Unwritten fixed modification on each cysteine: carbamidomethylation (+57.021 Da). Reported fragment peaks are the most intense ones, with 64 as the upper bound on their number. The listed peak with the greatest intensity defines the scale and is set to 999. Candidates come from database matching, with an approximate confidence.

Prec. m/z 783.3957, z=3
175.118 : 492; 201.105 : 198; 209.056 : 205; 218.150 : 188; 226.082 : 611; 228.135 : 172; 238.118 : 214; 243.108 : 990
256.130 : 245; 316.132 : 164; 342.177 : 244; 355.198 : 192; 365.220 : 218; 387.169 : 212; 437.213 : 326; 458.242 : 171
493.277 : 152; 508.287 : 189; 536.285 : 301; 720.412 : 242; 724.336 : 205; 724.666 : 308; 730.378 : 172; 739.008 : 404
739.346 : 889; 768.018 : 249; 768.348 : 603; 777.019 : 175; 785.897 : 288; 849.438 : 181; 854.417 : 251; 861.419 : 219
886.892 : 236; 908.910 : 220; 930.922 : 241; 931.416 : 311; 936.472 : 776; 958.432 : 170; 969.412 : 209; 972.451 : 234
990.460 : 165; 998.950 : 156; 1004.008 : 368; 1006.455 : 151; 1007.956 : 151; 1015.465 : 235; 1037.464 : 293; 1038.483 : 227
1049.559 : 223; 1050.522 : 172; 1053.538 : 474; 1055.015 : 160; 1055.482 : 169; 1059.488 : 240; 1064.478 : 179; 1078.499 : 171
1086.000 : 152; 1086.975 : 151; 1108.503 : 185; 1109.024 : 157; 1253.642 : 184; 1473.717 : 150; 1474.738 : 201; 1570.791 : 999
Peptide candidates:
* NQVDAIHPGYGFLSENIQFAK (99%)
Mods: none
Elemental formula: C107H158N28O32
Backbone bonds with an ion: 13 of 20
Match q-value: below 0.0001
From protein: Pyruvate carboxylase (BATR1942_05205, A0ABM5LVT0)
Protein positions: 79-99
Measured neutral mass: 2347.165 Da
Fragment ions: 218.150 y2, 226.082 b2-17, 243.108 b2, 342.177 b3, 365.220 y3, 437.213 DAIH internal, 493.277 y4, 720.412 y6, 785.897 y14^2+, 849.438 y7, 854.417 y15^2+, 936.472 y8, 1004.008 y18^2+, 1049.559 y9, 1053.538 y19^2+, 1078.499 b10-17, 1253.642 y11, 1473.717 y13, 1570.791 y14

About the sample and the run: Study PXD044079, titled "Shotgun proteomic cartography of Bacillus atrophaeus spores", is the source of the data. The origin of the sample is Bacillus atrophaeus ATCC 9372. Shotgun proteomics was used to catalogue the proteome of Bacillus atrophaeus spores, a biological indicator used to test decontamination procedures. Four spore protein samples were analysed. Experimental condition: strain: ATCC 9372; material: spores; extract: SDS-PAGE single band, trypsin digest. The digest was prepared with trypsin. MS/MS acquired on Q Exactive HF.